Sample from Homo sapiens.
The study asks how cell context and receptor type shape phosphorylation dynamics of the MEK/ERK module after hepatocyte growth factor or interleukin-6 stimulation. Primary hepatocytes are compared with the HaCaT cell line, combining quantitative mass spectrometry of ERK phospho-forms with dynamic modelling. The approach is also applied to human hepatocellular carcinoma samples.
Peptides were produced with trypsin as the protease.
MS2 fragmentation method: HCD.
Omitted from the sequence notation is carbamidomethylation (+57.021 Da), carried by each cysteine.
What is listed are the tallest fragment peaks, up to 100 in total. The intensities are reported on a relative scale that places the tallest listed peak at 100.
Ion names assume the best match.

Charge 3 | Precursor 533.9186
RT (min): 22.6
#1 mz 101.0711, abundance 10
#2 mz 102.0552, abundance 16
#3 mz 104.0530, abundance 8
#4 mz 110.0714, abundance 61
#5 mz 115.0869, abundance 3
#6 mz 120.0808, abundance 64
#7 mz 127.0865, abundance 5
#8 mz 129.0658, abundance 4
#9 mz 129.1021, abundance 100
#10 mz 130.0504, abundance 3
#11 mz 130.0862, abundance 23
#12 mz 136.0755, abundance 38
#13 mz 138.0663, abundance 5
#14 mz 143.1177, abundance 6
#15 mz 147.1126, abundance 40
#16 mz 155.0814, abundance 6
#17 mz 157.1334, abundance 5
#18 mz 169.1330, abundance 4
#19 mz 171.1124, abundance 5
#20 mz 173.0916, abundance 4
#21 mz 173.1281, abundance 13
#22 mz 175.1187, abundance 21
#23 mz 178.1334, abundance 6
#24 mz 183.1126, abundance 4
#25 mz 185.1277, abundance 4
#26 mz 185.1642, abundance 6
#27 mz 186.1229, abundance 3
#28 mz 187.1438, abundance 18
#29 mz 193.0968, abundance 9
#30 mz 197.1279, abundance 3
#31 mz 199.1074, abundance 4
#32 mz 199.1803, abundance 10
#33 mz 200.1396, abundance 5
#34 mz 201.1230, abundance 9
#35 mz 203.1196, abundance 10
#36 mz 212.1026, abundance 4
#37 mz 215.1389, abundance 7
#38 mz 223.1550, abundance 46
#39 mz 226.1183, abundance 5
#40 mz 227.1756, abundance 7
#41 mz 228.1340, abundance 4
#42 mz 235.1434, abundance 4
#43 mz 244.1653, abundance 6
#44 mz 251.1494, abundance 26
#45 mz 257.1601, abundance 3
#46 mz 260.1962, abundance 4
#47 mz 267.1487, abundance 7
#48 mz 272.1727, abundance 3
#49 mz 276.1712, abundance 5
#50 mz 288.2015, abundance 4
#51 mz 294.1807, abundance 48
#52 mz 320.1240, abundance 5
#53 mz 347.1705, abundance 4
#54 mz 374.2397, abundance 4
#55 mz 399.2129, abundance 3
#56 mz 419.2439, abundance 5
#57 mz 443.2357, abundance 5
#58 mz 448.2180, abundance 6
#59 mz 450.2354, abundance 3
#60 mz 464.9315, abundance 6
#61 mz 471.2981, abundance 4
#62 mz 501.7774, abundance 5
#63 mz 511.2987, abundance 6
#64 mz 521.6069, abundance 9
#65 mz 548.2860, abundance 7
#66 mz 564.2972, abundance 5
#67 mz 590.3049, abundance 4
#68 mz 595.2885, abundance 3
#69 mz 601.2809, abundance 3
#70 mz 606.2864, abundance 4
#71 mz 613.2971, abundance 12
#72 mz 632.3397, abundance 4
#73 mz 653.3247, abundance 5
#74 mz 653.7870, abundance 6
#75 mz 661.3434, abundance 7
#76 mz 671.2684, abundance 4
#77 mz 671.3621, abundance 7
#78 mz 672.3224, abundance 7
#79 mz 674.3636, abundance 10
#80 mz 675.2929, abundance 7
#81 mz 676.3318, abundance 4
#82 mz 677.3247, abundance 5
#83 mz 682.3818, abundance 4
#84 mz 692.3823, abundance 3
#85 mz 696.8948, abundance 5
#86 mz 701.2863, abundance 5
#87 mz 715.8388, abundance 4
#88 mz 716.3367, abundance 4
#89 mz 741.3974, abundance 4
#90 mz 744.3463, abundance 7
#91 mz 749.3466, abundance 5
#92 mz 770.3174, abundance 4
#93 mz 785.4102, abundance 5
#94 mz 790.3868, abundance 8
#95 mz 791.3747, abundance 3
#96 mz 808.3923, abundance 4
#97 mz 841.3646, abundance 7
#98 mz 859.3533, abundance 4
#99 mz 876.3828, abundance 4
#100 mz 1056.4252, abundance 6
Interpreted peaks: y1 147.1126, y2 294.1807, y5 613.2971, y6 741.3974, y8++ 450.2354, b2 251.1494, b6 701.2863, b8 859.3533, b12++ 653.7870, y1-H2O 129.1021, y1-NH3 130.0862, y2-H2O 276.1712, y5-H2O 595.2885, a2 223.1550, internal IG-CO 143.1177, internal IG 171.1124, internal KG 186.1229, internal AK 200.1396, internal AKG 257.1601, internal GFD 320.1240, internal KGFD 448.2180, H immonium 110.0714, F immonium 120.0808, Y immonium 136.0755
Sequence: HIGYDDSAKGFDFK (90%)
Precursor mass error: -1.6 ppm; Matched intensity: 54%; Bond coverage: 6 of 13; Protein's organism: Homo sapiens; Measured neutral mass: 1598.734 Da; Residues whose order the peaks leave open: H1-I2, G3-D6, S7-A8, G10-D12